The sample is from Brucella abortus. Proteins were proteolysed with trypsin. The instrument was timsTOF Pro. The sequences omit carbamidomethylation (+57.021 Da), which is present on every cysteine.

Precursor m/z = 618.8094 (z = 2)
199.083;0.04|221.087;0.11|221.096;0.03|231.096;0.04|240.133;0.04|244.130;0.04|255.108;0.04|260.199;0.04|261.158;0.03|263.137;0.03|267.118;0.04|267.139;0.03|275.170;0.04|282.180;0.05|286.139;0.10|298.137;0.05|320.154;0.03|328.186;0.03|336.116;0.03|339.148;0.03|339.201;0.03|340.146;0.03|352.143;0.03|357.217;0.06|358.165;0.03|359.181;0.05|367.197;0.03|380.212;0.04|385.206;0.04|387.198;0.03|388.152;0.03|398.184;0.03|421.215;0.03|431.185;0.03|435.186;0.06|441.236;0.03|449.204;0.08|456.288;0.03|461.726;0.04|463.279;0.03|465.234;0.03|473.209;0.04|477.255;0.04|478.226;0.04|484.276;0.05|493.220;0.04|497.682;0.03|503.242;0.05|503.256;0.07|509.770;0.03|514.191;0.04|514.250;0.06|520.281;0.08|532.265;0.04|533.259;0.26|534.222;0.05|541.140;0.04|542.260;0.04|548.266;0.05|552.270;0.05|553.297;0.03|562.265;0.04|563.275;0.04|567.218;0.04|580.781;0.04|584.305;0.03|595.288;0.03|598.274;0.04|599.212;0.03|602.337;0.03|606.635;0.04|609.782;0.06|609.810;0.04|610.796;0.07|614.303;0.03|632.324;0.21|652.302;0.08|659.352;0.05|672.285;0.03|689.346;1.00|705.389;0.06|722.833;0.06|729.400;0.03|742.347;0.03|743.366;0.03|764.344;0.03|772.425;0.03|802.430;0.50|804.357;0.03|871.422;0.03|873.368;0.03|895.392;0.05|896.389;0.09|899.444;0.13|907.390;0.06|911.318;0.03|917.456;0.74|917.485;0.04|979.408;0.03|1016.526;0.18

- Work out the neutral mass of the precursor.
  The calculation (m/z − 1.00728) × 2 returns 1235.604 Da.

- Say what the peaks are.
  263.137 → int. YV
275.170 → y3
286.139 → int. DLG
328.186 → int. VDL
385.206 → int. VDLG
435.186 → b4
533.259 → y5
548.266 → b5
632.324 → y6
689.346 → y7
802.430 → y8
899.444 → y9-H2O
917.456 → y9
1016.526 → y10

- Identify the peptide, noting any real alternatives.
  GYVDLGVEEGAK
Confidence: confident, 99%
Alternatives: none close